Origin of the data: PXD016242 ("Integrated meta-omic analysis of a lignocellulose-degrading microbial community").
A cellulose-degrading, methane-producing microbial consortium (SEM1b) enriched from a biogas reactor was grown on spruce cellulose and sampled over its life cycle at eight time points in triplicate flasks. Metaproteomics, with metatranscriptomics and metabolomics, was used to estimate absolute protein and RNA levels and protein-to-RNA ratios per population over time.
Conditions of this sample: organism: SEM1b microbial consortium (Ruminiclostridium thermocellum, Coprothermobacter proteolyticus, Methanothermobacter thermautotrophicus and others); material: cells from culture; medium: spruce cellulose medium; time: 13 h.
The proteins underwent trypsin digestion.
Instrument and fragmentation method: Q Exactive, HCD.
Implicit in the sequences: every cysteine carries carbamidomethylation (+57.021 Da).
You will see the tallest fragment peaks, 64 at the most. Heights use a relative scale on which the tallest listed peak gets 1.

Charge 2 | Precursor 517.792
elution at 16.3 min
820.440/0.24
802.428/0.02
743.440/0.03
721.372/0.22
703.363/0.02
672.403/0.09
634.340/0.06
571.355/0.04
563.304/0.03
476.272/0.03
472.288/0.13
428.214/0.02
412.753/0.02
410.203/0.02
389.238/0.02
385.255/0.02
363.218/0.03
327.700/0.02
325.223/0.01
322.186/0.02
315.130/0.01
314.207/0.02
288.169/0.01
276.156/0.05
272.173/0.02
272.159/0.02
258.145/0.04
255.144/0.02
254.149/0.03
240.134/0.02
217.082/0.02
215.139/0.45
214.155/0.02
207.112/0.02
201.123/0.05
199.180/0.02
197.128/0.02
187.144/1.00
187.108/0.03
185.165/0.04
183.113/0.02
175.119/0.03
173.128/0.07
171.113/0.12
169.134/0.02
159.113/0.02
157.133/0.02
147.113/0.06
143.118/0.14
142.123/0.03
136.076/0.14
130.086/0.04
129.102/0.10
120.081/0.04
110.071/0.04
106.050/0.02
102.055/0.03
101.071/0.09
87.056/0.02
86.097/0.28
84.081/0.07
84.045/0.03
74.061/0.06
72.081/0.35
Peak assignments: {"72.081": "immonium V", "74.061": "a1", "84.045": "immonium E-H2O", "84.081": "immonium K-NH3", "86.097": "immonium L/I", "102.055": "immonium E", "129.102": "y1-H2O", "130.086": "y1-NH3", "147.113": "y1", "159.113": "int VS-CO", "173.128": "int SL-CO", "183.113": "int SL-H2O", "187.108": "int VS", "187.144": "a2", "197.128": "b2-H2O", "201.123": "int SL", "215.139": "b2", "258.145": "y2-H2O", "276.156": "y2", "314.207": "b3", "389.238": "y3", "476.272": "y4", "563.304": "y5", "634.340": "y6", "703.363": "y7-H2O", "721.372": "y7", "802.428": "y8-H2O", "820.440": "y8"}
What it could be: {"TLVSASSLEK": 0.99}
PTMs: none
Matched intensity: 71%
Bond coverage: 8 of 9
Source protein: Large ribosomal subunit protein uL18 (rplR, A3DJI8)
Protein positions: 52-61
Precursor neutral mass: 1033.569 Da
Order taken from the database: T1-L2